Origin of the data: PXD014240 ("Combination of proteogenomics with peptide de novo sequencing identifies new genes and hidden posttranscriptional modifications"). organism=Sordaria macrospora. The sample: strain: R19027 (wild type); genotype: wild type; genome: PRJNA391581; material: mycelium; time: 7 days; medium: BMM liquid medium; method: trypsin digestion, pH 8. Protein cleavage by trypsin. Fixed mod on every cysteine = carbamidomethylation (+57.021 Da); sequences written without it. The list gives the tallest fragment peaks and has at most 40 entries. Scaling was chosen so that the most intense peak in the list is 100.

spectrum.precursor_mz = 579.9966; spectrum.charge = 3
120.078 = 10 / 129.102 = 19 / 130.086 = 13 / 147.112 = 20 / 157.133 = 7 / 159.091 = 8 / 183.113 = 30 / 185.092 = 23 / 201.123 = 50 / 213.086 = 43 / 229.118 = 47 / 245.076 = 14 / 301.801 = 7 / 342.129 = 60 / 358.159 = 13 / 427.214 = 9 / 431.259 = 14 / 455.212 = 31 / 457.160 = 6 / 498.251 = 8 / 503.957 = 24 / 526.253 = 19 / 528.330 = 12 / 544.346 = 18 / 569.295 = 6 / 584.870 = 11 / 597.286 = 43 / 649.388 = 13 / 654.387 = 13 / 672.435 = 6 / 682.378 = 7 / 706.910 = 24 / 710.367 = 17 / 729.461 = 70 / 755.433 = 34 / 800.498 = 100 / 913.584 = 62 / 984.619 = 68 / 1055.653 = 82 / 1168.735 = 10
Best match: IDPDELAALAGKLNGLK
Conf.: 0.99
Not ruled out: nothing close
Modifications: none; Calculated monoisotopic mass: 1736.9672 Da; Error: +0.4 ppm; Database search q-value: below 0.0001; Stretches of unproven order: I1-D2, N14-L16
Annotated peaks: [(147.112, "y1"), (431.259, "y4"), (544.346, "y5"), (672.435, "y6"), (729.461, "y7"), (800.498, "y8"), (913.584, "y9"), (984.619, "y10"), (1055.653, "y11"), (528.330, "y11^2"), (1168.735, "y12"), (584.870, "y12^2"), (649.388, "y13^2"), (706.910, "y14^2"), (755.433, "y15^2"), (503.957, "y15^3"), (229.118, "b2"), (129.102, "y1-H2O"), (130.086, "y1-NH3"), (201.123, "a2"), (185.092, "internal DP-CO"), (213.086, "internal DP"), (245.076, "internal DE"), (342.129, "internal PDE"), (358.159, "internal DEL"), (455.212, "internal PDEL"), (526.253, "internal PDELA"), (597.286, "internal PDELAA")]